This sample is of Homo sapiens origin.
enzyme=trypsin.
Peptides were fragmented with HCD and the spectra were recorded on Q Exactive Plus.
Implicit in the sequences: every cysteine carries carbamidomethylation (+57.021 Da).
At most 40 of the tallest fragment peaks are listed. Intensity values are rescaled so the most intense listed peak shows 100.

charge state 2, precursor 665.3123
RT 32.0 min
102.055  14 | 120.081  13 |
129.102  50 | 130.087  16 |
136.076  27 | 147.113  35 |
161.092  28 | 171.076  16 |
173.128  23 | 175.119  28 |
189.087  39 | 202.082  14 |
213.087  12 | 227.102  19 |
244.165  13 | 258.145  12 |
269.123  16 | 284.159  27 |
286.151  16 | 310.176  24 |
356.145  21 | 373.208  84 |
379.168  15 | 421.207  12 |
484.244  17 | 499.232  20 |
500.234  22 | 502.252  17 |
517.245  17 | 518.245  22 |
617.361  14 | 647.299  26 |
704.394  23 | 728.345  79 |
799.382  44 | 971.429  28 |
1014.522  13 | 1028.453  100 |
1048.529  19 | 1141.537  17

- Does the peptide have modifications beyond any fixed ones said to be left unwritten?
  None.

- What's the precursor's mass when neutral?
  Using (m/z − 1.00728) × 2, the mass is 1328.610 Da.

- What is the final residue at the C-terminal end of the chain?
  Lysine, symbol K.

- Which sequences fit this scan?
  1) TSLGGDAPEEPEK (almost certain, 99%)

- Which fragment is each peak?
  y10 (1028.453) | y3 (373.208) | y6 (728.345) | y1-H2O (129.102) | y7 (799.382) | b2 (189.087) | y1 (147.113) | a2 (161.092) | y9 (971.429) | b3-H2O (284.159) | PEE internal (356.145) | PE internal (227.102) | y4-H2O (484.244) | y11 (1141.537) | y4 (502.252) | b2-H2O (171.076) | y1-NH3 (130.087) | immonium E (102.055) | y2-H2O (258.145)

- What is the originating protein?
  Multiple C2 and transmembrane domain-containing protein 2 (MCTP2, Q6DN12), residues 144 to 156.

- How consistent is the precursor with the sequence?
  The error is +0.3 ppm relative to the theoretical m/z of 665.3121.

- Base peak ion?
  mz=1028.453; ion=y10; description=the last 10 residues (GGDAPEEPEK), charge 1+